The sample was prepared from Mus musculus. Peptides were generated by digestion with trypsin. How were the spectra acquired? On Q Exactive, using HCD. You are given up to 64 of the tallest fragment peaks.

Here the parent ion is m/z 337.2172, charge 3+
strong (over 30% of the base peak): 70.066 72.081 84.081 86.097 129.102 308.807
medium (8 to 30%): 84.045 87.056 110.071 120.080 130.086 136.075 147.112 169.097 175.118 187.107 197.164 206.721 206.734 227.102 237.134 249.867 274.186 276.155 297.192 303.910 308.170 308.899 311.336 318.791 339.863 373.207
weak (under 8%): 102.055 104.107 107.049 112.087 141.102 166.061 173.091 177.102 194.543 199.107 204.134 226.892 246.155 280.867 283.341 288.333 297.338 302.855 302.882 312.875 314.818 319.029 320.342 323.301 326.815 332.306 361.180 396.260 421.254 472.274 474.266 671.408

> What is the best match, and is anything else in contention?
KIPAKVPEK
Confidence: 98%

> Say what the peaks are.
| m/z | ion |
|---|---|
| 147.112 | y1 |
| 276.155 | y2 |
| 373.207 | y3 |
| 187.107 | y3++ |
| 472.274 | y4 |
| 671.408 | y6 |
| 129.102 | y1-H2O |
| 130.086 | y1-NH3 |
| 297.192 | int. PAK |
| 396.260 | int. PAKV |
| 70.066 | imm(P) |
| 72.081 | imm(V) |
| 84.045 | imm(E-H2O) |
| 84.081 | imm(K-NH3) |
| 86.097 | imm(L/I) |
| 102.055 | imm(E) |

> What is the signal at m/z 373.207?
That's y3 at m/z 373.207, in other words the last 3 residues (PEK), charge 1+.

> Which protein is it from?
Titin (Ttn, A2ASS6), residues 10051 to 10059.